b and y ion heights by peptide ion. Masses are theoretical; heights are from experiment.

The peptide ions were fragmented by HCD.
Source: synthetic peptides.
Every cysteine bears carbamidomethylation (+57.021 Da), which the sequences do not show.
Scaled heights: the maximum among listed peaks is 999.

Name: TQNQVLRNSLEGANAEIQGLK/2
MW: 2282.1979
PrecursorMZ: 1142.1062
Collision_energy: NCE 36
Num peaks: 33
147.113 539 y1
230.114 470 b2
260.197 210 y2
317.218 999 y3
344.156 140 b3
445.277 470 y4
472.215 220 b4
558.361 490 y5
571.283 100 b5
642.339 70 b11++
670.849 170 b12++
684.367 100 b6
687.404 220 y6
706.368 70 b13++
758.441 150 y7
763.390 110 b14++
798.908 410 b15++
840.469 250 b7
872.484 100 y8
943.521 80 y9
954.512 170 b8
1000.542 180 y10
1041.544 140 b9
1129.585 90 y11
1154.628 310 b10
1283.670 679 b11
1340.692 170 b12
1411.729 230 b13
1525.772 150 b14
1596.809 140 b15
1725.851 689 b16
1838.936 120 b17
1966.994 80 b18

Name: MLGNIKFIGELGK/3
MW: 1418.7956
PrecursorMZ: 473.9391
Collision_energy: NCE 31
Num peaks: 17
147.113 60 y1
204.134 230 y2
245.132 190 b2
302.153 120 b3
308.687 20 y6++
317.218 210 y3
402.725 10 b7++
446.261 100 y4
503.282 999 y5
559.832 90 y10++
588.343 100 y11++
616.366 340 y6
644.885 100 y12++
657.375 40 b6
763.435 380 y7
804.444 90 b7
891.530 20 y8

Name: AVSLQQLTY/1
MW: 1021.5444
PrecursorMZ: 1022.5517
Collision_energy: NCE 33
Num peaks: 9
171.113 470 b2
182.081 120 y1
258.145 999 b3
283.129 430 y2
371.229 460 b4
499.287 739 b5
524.271 140 y4
627.346 619 b6
740.430 360 b7

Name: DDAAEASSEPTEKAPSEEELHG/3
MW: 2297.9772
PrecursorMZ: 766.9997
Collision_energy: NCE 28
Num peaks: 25
213.098 300 y2
231.061 509 b2
302.098 929 b3
326.182 80 y3
373.135 390 b4
449.201 110 y8++
455.225 50 y4
502.178 210 b5
573.215 130 b6
584.267 40 y5
613.288 20 y11++
660.247 30 b7
712.339 589 y13++
776.860 110 y14++
800.342 30 y7
820.376 320 y15++
863.892 789 y16++
897.395 430 y8
899.411 999 y17++
963.932 729 y18++
968.432 140 y9
999.450 440 y19++
1034.969 110 y20++
1096.527 70 y10
1423.670 50 y13

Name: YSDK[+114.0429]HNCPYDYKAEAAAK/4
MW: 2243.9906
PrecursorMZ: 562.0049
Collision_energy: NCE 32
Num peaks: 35
147.113 280 y1
218.150 170 y2
251.103 140 b2
289.187 90 y3
344.703 150 y7++
360.224 180 y4
409.540 20 y11+++
426.235 689 y8++
430.188 50 b6++
483.748 70 y9++
489.267 160 y5
510.204 80 b7++
546.584 40 y14+++
558.730 60 b8++
560.304 999 y6
565.280 70 y10++
613.806 400 y11++
627.297 190 y15+++
640.262 50 b9++
665.639 170 y16+++
676.623 40 b16+++
688.399 220 y7
693.822 100 y12++
694.650 569 y17+++
697.775 280 b10++
750.843 70 y13++
779.307 60 b11++
819.372 170 y14++
851.462 120 y8
859.369 60 b6
966.489 140 y9
1019.400 110 b7
1129.552 30 y10
1226.605 80 y11
1394.543 60 b10

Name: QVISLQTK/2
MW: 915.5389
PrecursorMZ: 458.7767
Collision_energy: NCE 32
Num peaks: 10
147.113 120 y1
228.134 120 b2
248.160 280 y2
341.218 20 b3
345.213 40 y6++
376.219 160 y3
489.303 220 y4
576.335 999 y5
689.419 739 y6
788.488 50 y7

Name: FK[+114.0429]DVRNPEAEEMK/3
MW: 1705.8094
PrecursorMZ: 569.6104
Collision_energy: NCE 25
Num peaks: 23
147.113 200 y1
278.153 450 y2
380.709 60 b5++
390.214 130 b2
407.196 40 y3
417.189 180 y7++
437.730 190 b6++
505.241 340 b3
550.778 170 b8++
552.261 160 y9++
586.296 100 b9++
601.795 919 y10++
607.276 150 y5
650.818 230 b10++
659.309 999 y11++
715.339 599 b11++
736.318 60 y6
760.410 40 b5
780.378 260 y12++
780.859 310 b12++
833.371 80 y7
874.453 90 b6
947.414 50 y8

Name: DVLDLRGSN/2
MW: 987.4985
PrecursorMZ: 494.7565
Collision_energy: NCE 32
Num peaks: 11
133.061 100 y1
215.103 410 b2
328.187 20 b3
385.214 50 b7++
387.709 40 y7++
433.215 80 y4
443.214 20 b4
546.299 739 y5
661.326 819 y6
774.410 999 y7
856.452 30 b8

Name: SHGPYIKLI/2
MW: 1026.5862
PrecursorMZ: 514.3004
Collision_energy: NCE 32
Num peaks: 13
132.102 130 y1
225.098 999 b2
245.186 280 y2
282.120 220 b3
373.281 260 y3
448.753 150 b8++
470.784 100 y8++
486.365 50 y4
542.236 150 b5
655.320 450 b6
746.481 70 y6
783.415 160 b7
803.503 270 y7

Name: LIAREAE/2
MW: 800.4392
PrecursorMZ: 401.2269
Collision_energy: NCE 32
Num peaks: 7
148.060 50 y1
219.098 20 y2
227.175 30 b2
504.241 30 y4
575.278 999 y5
583.356 20 b5
688.362 330 y6

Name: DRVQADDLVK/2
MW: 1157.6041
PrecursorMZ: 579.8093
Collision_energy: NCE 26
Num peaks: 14
147.113 659 y1
246.181 310 y2
272.135 40 b2
359.265 250 y3
400.680 40 b7++
457.222 40 b8++
474.292 260 y4
522.296 939 y9++
570.299 50 b5
660.356 40 y6
685.326 380 b6
800.353 559 b7
913.437 729 b8
1012.506 999 b9

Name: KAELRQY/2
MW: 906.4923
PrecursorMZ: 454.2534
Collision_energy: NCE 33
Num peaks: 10
182.081 190 y1
200.139 30 b2
310.140 30 y2
329.182 30 b3
363.716 20 b6++
442.266 10 b4
466.241 70 y3
579.325 350 y4
708.367 460 y5
779.405 999 y6

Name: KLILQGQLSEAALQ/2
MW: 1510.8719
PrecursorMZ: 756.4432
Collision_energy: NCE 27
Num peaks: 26
147.076 999 y1
242.186 20 b2
260.160 759 y2
331.198 90 y3
355.270 100 b3
402.235 50 y4
447.792 20 b8++
468.354 100 b4
491.308 30 b9++
531.277 20 y5
555.830 210 b10++
591.348 480 b11++
596.413 100 b5
626.867 290 b12++
653.434 20 b6
683.409 50 b13++
731.393 10 y7
781.493 60 b7
894.577 110 b8
981.609 40 b9
1044.532 10 y10
1110.652 80 b10
1157.616 20 y11
1181.689 140 b11
1252.726 430 b12
1365.810 160 b13